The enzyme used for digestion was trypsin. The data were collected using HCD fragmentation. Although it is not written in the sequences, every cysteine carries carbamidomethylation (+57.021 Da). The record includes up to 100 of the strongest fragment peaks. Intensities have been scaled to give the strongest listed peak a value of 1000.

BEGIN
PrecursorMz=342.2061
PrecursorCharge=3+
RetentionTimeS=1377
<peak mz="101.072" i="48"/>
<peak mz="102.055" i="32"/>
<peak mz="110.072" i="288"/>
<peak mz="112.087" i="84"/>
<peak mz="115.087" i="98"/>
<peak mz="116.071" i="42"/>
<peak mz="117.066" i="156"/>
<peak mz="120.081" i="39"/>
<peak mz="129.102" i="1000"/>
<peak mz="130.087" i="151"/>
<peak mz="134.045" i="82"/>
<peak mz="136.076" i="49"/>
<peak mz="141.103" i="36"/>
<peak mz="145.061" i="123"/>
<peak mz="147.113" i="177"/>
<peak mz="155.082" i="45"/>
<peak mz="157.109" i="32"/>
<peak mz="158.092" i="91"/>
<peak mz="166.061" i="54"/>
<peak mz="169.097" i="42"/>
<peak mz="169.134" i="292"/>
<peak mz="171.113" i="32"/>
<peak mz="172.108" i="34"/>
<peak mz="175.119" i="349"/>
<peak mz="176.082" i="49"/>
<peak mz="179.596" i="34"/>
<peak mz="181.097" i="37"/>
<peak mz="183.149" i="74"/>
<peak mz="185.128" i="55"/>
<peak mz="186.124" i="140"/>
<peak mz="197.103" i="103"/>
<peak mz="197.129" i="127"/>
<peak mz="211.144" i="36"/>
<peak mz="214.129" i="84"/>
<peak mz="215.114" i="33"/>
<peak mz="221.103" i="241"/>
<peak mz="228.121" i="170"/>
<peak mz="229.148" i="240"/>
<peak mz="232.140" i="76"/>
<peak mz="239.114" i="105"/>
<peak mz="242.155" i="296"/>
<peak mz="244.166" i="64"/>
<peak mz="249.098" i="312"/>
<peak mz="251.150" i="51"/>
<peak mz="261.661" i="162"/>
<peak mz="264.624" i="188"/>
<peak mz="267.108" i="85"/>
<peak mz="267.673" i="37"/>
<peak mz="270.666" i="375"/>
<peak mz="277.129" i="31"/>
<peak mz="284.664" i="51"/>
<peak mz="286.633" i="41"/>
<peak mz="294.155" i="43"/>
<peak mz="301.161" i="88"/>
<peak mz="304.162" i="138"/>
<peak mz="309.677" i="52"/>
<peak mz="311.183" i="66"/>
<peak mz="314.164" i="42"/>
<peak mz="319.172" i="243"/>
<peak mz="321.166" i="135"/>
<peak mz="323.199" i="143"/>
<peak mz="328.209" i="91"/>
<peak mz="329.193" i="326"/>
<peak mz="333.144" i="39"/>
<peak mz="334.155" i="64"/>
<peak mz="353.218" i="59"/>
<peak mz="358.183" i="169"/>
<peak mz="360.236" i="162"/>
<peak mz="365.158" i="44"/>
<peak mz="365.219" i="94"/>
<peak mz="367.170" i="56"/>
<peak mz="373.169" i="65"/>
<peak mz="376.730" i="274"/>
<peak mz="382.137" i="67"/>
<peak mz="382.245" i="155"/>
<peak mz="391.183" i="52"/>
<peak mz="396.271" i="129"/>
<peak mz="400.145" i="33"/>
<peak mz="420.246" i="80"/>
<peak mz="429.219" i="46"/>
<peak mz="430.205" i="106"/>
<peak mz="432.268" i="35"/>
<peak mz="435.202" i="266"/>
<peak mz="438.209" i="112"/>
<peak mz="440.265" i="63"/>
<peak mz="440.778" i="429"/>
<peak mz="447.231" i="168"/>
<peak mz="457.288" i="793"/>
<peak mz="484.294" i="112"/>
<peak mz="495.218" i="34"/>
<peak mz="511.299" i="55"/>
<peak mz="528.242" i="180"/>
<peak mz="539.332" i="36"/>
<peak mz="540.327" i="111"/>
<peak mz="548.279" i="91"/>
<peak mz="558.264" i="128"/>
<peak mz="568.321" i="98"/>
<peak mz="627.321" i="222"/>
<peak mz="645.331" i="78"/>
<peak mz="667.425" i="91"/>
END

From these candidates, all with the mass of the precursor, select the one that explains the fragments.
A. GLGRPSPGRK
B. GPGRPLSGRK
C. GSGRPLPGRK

Answer: C

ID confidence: secure
Explained peaks:
  112.087 imm R-NH3
  117.066 a2
  129.102 y1-H2O
  130.087 y1-NH3
  145.061 b2
  147.113 y1
  172.108 y3-NH3^2
  179.596 b4^2
  228.121 b5^2
  229.148 y4^2
  284.664 b6^2
  301.161 SGR internal
  311.183 GRP internal
  323.199 y9^3
  358.183 b4
  360.236 y3
  365.219 PLPG internal
  432.268 y8-NH3^2
  438.209 b5-NH3
  440.265 y4-NH3
  440.778 y8^2
  457.288 y4
  484.294 y9^2
  540.327 a6
  568.321 b6
  667.425 y6